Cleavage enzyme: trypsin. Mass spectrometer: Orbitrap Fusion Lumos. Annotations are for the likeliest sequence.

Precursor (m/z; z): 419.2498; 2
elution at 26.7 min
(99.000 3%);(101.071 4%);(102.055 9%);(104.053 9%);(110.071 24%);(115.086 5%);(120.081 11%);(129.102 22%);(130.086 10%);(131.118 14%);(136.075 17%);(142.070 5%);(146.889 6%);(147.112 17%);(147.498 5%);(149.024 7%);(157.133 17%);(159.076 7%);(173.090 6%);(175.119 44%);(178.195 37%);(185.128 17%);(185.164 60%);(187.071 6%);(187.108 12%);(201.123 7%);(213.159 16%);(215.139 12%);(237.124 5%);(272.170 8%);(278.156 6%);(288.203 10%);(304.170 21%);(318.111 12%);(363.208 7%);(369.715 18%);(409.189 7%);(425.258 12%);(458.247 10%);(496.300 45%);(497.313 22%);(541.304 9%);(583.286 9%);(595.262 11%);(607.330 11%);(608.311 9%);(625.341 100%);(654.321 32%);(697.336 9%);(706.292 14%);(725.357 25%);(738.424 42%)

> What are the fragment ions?
y5 = 625.341, a2 = 185.164, y4 = 496.300, y1 = 175.119, y6 = 738.424, immonium H = 110.071, y5-H2O++ = 304.170, y6++ = 369.715, b2 = 213.159, y3 = 425.258, y5-H2O = 607.330, y2 = 288.203, y5-NH3 = 608.311, immonium E = 102.055

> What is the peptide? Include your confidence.
1) VLEAHLR (0.99)

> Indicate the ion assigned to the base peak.
m/z 625.341 is due to y5, that is, the last 5 residues (EAHLR), charge 1+.

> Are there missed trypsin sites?
None were missed.